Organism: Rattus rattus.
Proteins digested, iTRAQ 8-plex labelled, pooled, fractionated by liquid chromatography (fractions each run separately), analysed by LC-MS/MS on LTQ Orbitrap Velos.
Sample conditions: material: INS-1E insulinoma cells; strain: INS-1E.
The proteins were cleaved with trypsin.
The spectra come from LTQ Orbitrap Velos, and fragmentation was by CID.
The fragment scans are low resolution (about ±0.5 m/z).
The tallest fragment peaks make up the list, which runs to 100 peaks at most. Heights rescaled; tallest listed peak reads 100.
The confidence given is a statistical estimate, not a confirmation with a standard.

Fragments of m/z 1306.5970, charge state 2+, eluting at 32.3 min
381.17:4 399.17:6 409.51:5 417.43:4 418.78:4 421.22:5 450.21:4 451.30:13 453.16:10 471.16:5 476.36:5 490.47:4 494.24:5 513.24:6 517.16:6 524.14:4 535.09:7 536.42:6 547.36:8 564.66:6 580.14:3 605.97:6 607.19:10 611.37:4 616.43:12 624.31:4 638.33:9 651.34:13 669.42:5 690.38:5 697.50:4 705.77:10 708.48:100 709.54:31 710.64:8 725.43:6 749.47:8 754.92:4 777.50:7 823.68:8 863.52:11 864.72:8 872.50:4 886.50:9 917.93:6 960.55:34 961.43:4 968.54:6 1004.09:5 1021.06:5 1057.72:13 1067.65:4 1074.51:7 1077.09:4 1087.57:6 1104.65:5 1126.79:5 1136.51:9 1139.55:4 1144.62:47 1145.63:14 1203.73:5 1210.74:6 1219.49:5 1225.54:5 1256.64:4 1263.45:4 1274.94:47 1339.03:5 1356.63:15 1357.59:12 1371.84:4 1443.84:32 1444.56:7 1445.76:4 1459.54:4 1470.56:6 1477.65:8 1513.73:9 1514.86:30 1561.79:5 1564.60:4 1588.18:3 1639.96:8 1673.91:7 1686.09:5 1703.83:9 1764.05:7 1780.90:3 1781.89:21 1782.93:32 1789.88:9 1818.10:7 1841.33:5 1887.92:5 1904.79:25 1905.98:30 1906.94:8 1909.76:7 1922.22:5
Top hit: [Acetyl]-M[Oxidation]ETDAPQPGLASPDSPHDPC[Carbamidomethyl]K[iTRAQ8plex] (confident)
PTMs: acetylation on the N-terminus, oxidation on M1, carbamidomethylation on C20 and an iTRAQ 8-plex tag on K21 | Precursor error: -1.6 ppm | Backbone bonds with an ion: 13 of 20 | Measured neutral mass: 2611.179 Da
Fragment ions: 451.30 (y1); 517.16 (b4-18); 535.09 (b4); 611.37 (y2); 690.38 (y3-18); 708.48 (y3); 709.54 (y3+i); 823.68 (y4); 960.55 (y5); 961.43 (y5+i); 968.54 (b9-17); 1004.09 (y16^2); 1057.72 (y6); 1144.62 (y7); 1145.63 (y7+i); 1256.64 (b12); 1356.63 (y9); 1357.59 (y9+i); 1443.84 (y10); 1514.86 (y11); 1764.05 (y14-18); 1781.89 (y14); 1789.88 (b17); 1887.92 (b18-17); 1904.79 (b18); 1905.98 (b18+i)